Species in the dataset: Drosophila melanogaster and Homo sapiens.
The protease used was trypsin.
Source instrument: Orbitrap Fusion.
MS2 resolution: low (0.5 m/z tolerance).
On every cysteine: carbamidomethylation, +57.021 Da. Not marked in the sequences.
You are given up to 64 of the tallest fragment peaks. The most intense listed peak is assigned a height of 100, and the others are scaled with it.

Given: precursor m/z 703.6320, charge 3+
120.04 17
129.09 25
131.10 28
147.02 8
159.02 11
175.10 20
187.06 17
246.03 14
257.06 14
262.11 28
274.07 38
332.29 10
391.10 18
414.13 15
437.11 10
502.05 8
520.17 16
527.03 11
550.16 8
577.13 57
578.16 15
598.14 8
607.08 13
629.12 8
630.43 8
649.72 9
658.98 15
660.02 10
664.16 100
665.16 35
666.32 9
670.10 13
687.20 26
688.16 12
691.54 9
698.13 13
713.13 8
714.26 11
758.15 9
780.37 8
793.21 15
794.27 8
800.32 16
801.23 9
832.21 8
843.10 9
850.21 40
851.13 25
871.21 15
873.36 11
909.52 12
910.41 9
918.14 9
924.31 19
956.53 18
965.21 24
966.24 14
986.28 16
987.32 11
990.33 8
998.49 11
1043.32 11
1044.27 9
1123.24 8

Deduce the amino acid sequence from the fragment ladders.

Taking the precursor at m/z 703.6320 with its charge of 3+, we get a neutral mass of 2107.874 Da.

y series | from C-terminus | start H2O + H+ (19.018):
y1 175.10: +156.08 = R
y2 262.11: +87.01 = S
y3 391.10: +128.99 = E
y4 520.17: +129.07 = E
y5 577.13: +56.96 = G
y6 664.16: +87.03 = S
y7 793.21: +129.05 = E
y8 850.21: +57.00 = G
y9 965.21: +115.00 = D
Step from the final y ion to the whole peptide (MH+): 1143.67 = a gap that this step does not resolve

b ladder, starting at 1.007 for a proton, read from the N-terminus:
b2 274.07: +273.06 = possibly C(+57.02) + L/I, or S + W
b4 550.16: +276.09 = possibly E + F, or E + M(+15.99), or L/I + Y
b5 687.20: +137.04 = H
b6 800.32: +113.12 = L/I
b ion 986.28: +185.96 = possibly W, or A + D, or E + G, or S + V
b ion 1043.32: +57.04 = G

Between the cleavages of b 1043.32 and y 965.21, by the precursor mass: 101.36 = T

What the steps support is <273.06><276.09>HL<185.96>GTDGESGEESR; they leave the rest open. L is written for L/I.

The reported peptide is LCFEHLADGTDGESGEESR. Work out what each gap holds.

273.06 = LC[Carbamidomethyl] (calculated 273.115)
276.09 = FE (calculated 276.111)
185.96 = AD (calculated 186.064)
Total: 2107.875 Da calculated, 2107.874 Da from the precursor.

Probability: 0.99
Ion assignments: 664.16 = y6, 577.13 = y5, 850.21 = y8, 274.07 = b2, 665.16 = y6 isotope, 262.11 = y2, 687.20 = b5, 851.13 = y8 isotope, 965.21 = y9, 175.10 = y1, 924.31 = b17^2+, 391.10 = y3, 120.04 = imm(F), 986.28 = b8, 520.17 = y4, 800.32 = b6, 578.16 = y5 isotope, 658.98 = b12^2+, 793.21 = y7, 246.03 = a2, 966.24 = y9 isotope, 688.16 = b5 isotope, 987.32 = b8 isotope, 998.49 = y18^2+, 714.26 = b13-H2O^2+, 1043.32 = b9, 1044.27 = b9 isotope, 649.72 = b12-H2O^2+, 801.23 = b6 isotope, 780.37 = y15^2+, 794.27 = y7 isotope, 832.21 = y8-H2O, 550.16 = b4, 630.43 = b11^2+